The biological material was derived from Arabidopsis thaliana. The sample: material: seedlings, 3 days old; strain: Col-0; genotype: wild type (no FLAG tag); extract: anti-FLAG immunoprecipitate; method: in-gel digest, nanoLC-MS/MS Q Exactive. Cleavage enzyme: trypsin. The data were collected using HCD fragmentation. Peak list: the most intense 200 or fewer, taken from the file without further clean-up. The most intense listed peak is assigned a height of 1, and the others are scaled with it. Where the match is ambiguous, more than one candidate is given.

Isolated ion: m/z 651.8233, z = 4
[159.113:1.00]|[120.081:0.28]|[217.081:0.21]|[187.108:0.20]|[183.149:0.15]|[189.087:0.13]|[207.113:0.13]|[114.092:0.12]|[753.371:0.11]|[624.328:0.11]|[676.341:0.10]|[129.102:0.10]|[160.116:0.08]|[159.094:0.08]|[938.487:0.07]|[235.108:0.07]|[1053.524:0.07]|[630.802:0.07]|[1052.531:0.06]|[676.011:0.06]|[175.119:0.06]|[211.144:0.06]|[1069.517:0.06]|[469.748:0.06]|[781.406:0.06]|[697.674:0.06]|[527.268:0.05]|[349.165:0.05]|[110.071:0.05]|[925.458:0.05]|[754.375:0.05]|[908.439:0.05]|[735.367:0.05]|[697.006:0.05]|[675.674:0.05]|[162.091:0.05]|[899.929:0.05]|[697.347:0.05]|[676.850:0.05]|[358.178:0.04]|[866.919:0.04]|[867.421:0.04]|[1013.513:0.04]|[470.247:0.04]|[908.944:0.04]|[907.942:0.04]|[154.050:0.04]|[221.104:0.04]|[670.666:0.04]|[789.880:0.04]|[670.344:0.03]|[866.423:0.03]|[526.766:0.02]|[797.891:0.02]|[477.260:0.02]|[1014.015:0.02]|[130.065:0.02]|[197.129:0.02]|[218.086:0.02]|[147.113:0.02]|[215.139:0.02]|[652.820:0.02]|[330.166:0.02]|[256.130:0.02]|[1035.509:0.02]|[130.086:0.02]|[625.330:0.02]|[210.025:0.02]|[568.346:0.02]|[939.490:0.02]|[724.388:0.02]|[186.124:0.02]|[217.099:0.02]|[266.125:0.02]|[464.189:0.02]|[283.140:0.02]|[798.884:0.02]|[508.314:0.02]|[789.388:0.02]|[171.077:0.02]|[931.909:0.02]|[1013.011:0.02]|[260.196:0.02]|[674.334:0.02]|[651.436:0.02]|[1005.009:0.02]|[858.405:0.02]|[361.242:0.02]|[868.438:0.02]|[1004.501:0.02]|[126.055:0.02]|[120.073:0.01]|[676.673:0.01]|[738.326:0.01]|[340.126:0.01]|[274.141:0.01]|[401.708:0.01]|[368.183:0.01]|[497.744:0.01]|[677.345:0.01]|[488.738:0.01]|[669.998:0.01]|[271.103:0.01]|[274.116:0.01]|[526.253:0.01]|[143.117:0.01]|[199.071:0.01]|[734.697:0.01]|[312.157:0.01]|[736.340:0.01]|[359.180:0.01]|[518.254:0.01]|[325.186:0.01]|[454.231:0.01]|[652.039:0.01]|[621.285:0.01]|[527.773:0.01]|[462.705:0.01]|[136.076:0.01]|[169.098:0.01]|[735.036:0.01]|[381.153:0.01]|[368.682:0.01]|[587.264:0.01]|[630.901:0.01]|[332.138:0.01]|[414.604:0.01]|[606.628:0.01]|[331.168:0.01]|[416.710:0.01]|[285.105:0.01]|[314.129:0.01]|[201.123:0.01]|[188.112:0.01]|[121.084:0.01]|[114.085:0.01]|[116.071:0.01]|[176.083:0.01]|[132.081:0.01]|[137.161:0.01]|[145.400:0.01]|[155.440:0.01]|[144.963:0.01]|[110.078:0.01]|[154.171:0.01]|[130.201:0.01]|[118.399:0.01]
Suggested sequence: SVSELPIM[Oxidation]HQDWLNGKEFKC[Propionamide]R [90%]
Precursor error: +0.6 ppm
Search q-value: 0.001
Observed mass: 2603.264 Da
Stretches of unproven order: S1-V2, P6-M8, Q10-L13, G15-K16
Ions assigned:
175.119 y(1)
349.165 y(2)
477.260 y(3)
624.328 y(4)
753.371 y(5)
938.487 y(7)
469.748 y(7)++
1052.531 y(8)
526.766 y(8)++
797.891 y(12)++
866.423 y(13)++
697.006 y(16)+++
734.697 y(17)+++
187.108 b(2)
274.141 b(3)
332.138 y(2)-NH3
735.367 y(5)-H2O
736.340 y(5)-NH3
368.183 y(5)-H2O++
1035.509 y(8)-NH3
518.254 y(8)-NH3++
789.388 y(12)-NH3++
169.098 b(2)-H2O
256.130 b(3)-H2O
159.113 a(2)
183.149 internal LP-CO
186.124 internal GK
189.087 internal SE-CO
199.071 internal SE-H2O
211.144 internal LP
217.081 internal SE
266.125 internal HQ
312.157 internal SEL-H2O
330.166 internal SEL
358.178 internal PIM[Oxidation]
381.153 internal HQD
738.326 internal PIM[Oxidation]HQD
110.071 immonium H
120.081 immonium F
159.094 immonium W
121.084 immonium F 13C
160.116 a(2) 13C
188.112 b(2) 13C
218.086 internal SE 13C
331.168 internal SEL 13C
359.180 internal PIM[Oxidation] 13C
368.682 y(5)-H2O++ 13C
470.247 y(7)++ 13C
625.330 y(4) 13C
697.347 y(16)+++ 13C
735.036 y(17)+++ 13C
754.375 y(5) 13C
866.919 y(13)++ 13C
867.421 y(13)++ 13C2
939.490 y(7) 13C